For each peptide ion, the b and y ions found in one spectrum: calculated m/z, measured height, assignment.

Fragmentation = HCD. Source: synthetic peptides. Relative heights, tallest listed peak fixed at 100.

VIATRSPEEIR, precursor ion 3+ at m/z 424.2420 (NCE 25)
```
213.160 / 5 <b2>
288.203 / 5 <y2>
494.265 / 5 <y8++>
529.783 / 100 <y9++>
586.325 / 19 <y10++>
```

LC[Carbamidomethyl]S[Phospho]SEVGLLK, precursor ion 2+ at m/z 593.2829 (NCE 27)
```
147.113 / 20 <y1>
260.197 / 26 <y2>
274.122 / 55 <b2>
373.281 / 4 <y3>
430.302 / 33 <y4>
441.120 / 7 <b3>
529.371 / 22 <y5>
536.741 / 100 <y9++>
657.195 / 6 <b5>
658.413 / 12 <y6>
745.445 / 25 <y7>
756.263 / 2 <b6>
813.285 / 4 <b7>
912.444 / 72 <y8>
926.369 / 5 <b8>
1039.453 / 2 <b9>
1072.474 / 16 <y9>
```

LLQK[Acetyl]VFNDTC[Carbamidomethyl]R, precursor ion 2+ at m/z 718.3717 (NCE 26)
```
175.119 / 3 <y1>
227.175 / 13 <b2>
335.150 / 5 <y2>
355.234 / 16 <b3>
436.197 / 11 <y3>
525.340 / 28 <b4>
541.258 / 4 <y8++>
551.224 / 12 <y4>
605.288 / 53 <y9++>
624.408 / 18 <b5>
661.830 / 12 <y10++>
665.267 / 30 <y5>
771.476 / 5 <b6>
812.336 / 100 <y6>
885.519 / 1 <b7>
911.404 / 66 <y7>
1000.546 / 1 <b8>
1081.510 / 53 <y8>
1209.568 / 23 <y9>
1322.652 / 1 <y10>
```

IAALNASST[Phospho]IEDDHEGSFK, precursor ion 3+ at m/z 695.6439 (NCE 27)
```
147.113 / 12 <y1>
185.128 / 100 <b2>
256.166 / 95 <b3>
294.181 / 9 <y2>
369.250 / 14 <b4>
532.220 / 15 <y9++>
567.277 / 14 <y5>
588.762 / 10 <y10++>
704.336 / 16 <y6>
722.785 / 9 <y12++>
766.301 / 46 <y13++>
801.820 / 76 <y14++>
819.363 / 13 <y7>
858.841 / 97 <y15++>
915.383 / 51 <y16++>
934.390 / 21 <y8>
950.902 / 93 <y17++>
986.420 / 44 <y18++>
1063.433 / 56 <y9>
1176.517 / 21 <y10>
```

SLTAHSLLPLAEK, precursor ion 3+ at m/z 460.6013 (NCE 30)
```
147.113 / 20 <y1>
201.123 / 7 <b2>
276.155 / 13 <y2>
279.168 / 34 <y5++>
299.153 / 4 <b6++>
347.193 / 29 <y3>
460.277 / 42 <y4>
504.298 / 41 <y9++>
510.267 / 4 <b5>
539.816 / 16 <y10++>
557.329 / 100 <y5>
597.299 / 10 <b6>
670.413 / 15 <y6>
710.383 / 21 <b7>
783.497 / 12 <y7>
870.529 / 28 <y8>
1007.588 / 6 <y9>
```

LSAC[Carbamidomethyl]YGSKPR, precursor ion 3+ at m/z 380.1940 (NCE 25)
```
175.119 / 2 <y1>
201.123 / 7 <b2>
272.172 / 8 <y2>
354.195 / 7 <y6++>
400.267 / 3 <y3>
434.211 / 40 <y7++>
469.729 / 43 <y8++>
487.299 / 5 <y4>
513.245 / 100 <y9++>
544.320 / 32 <y5>
707.383 / 35 <y6>
867.403 / 10 <b8>
```